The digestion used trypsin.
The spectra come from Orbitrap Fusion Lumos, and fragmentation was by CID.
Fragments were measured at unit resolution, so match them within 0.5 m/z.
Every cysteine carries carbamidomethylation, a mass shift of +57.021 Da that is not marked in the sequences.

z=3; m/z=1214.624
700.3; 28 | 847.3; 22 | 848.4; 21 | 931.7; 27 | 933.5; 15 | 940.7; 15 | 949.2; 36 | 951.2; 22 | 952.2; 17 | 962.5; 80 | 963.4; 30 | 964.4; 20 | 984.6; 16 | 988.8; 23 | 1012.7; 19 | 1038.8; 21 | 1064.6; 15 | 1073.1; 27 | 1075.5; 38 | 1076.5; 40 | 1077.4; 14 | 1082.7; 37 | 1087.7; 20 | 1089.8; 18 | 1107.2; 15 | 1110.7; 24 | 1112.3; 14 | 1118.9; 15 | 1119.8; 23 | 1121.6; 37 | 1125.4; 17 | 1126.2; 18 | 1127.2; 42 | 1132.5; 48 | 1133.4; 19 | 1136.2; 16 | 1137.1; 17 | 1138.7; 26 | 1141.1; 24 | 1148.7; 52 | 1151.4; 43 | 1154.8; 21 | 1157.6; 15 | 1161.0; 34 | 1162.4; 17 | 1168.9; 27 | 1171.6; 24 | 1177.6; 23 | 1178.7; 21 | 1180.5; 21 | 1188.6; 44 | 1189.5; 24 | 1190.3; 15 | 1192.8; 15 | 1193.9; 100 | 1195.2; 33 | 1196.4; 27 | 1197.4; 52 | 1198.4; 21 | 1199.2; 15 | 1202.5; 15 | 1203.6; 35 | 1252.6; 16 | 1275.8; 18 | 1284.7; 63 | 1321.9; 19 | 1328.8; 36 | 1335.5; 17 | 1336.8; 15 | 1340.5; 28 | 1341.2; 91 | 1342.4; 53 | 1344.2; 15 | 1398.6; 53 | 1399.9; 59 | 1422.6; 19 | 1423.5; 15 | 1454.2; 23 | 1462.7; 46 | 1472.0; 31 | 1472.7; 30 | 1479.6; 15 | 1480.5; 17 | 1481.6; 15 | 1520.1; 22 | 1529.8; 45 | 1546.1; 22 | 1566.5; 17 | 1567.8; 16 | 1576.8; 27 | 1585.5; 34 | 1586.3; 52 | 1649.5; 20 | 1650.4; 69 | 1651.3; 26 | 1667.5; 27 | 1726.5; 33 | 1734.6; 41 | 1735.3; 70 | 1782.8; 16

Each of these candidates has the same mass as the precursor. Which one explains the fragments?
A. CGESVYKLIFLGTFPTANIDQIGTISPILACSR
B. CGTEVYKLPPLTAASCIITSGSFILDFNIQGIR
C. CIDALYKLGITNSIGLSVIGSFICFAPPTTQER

Which one? B, CGTEVYKLPPLTAASCIITSGSFILDFNIQGIR.

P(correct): 99%
Annotation: 700.3 [y6+], 847.3 [y7+], 931.7 [b17++], 933.5 [b8-H2O+], 962.5 [y8+], 963.4 [y8+ 13C], 1038.8 [b19++], 1075.5 [y9+], 1110.7 [b21++], 1171.6 [y10-NH3+], 1188.6 [y10+], 1189.5 [y10+ 13C], 1192.8 [y22++], 1335.5 [y11+], 1341.2 [b25++], 1398.6 [b26++], 1422.6 [y12+], 1423.5 [y12+ 13C], 1472.0 [b27++], 1479.6 [y13+], 1480.5 [y13+ 13C], 1585.5 [b29++], 1649.5 [b30++], 1734.6 [b32++]